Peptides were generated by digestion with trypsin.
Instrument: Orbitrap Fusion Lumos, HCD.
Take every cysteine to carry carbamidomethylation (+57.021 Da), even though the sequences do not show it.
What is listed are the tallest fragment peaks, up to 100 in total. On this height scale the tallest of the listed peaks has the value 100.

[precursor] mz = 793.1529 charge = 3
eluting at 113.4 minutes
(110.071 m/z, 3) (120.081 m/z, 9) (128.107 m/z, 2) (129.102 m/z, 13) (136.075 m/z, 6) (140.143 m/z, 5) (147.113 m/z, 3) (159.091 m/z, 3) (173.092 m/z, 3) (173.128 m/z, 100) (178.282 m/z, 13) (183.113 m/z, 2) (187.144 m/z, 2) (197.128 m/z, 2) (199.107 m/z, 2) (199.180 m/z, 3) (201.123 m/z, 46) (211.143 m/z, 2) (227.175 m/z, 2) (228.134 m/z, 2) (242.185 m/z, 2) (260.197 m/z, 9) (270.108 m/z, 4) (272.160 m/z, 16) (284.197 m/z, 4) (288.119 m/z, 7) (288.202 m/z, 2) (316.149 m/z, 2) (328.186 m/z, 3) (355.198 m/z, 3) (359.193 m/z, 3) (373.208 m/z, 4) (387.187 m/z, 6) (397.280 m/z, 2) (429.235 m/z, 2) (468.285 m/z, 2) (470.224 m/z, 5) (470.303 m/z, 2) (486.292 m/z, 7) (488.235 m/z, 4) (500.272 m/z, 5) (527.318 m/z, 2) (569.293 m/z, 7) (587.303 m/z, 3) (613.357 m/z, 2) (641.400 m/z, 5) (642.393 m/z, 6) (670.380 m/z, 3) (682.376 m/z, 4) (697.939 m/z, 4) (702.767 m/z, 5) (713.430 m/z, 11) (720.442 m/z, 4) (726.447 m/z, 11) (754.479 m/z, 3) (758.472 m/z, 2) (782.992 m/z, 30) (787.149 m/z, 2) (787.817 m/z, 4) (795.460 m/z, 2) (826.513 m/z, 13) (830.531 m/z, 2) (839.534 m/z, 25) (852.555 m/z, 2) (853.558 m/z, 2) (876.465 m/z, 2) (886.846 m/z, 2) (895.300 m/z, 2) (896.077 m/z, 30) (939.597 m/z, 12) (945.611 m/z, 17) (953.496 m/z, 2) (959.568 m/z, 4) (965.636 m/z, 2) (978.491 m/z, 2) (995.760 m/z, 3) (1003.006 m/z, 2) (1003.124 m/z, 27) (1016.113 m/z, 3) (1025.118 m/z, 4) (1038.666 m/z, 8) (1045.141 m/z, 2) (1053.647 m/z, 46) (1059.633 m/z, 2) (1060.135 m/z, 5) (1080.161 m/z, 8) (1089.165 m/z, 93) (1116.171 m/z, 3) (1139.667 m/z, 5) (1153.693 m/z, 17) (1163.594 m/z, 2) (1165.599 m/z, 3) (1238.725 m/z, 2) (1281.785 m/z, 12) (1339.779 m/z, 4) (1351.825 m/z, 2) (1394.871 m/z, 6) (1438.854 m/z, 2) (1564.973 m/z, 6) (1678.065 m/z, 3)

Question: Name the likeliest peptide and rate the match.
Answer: {"SIATDVLLGLLKDVLLARPELK": "99%"}

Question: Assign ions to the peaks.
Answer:
m/z 147.113: y_1
m/z 260.197: y_2
m/z 486.292: y_4
m/z 642.393: y_5
m/z 713.430: y_6
m/z 826.513: y_7
m/z 939.597: y_8
m/z 470.303: y_8^2
m/z 1038.666: y_9
m/z 1153.693: y_10
m/z 1281.785: y_11
m/z 641.400: y_11^2
m/z 1394.871: y_12
m/z 697.939: y_12^2
m/z 754.479: y_13^2
m/z 1564.973: y_14
m/z 782.992: y_14^2
m/z 1678.065: y_15
m/z 839.534: y_15^2
m/z 896.077: y_16^2
m/z 945.611: y_17^2
m/z 1003.124: y_18^2
m/z 1053.647: y_19^2
m/z 702.767: y_19^3
m/z 1089.165: y_20^2
m/z 726.447: y_20^3
m/z 201.123: b_2
m/z 272.160: b_3
m/z 373.208: b_4
m/z 488.235: b_5
m/z 587.303: b_6
m/z 1339.779: b_13
m/z 1438.854: b_14
m/z 1059.633: b_20^2
m/z 1116.171: b_21^2
m/z 129.102: y_1-H2O
m/z 242.185: y_2-H2O
m/z 468.285: y_4-H2O
m/z 830.531: y_15-H2O^2
m/z 1045.141: y_19-NH3^2
m/z 1080.161: y_20-H2O^2
m/z 183.113: b_2-H2O
m/z 355.198: b_4-H2O
m/z 470.224: b_5-H2O
m/z 569.293: b_6-H2O
m/z 682.376: b_7-H2O
m/z 795.460: b_8-H2O
m/z 173.128: a_2
m/z 787.149: precursor-H2O^3
m/z 173.092: internal AT
m/z 199.180: internal LL-CO
m/z 227.175: internal LL
m/z 270.108: internal ATD-H2O
m/z 284.197: internal LLG
m/z 288.119: internal ATD
m/z 316.149: internal TDV
m/z 328.186: internal DVL
m/z 387.187: internal ATDV
m/z 397.280: internal LLGL
m/z 429.235: internal TDVL
m/z 1060.135: b_20^2+i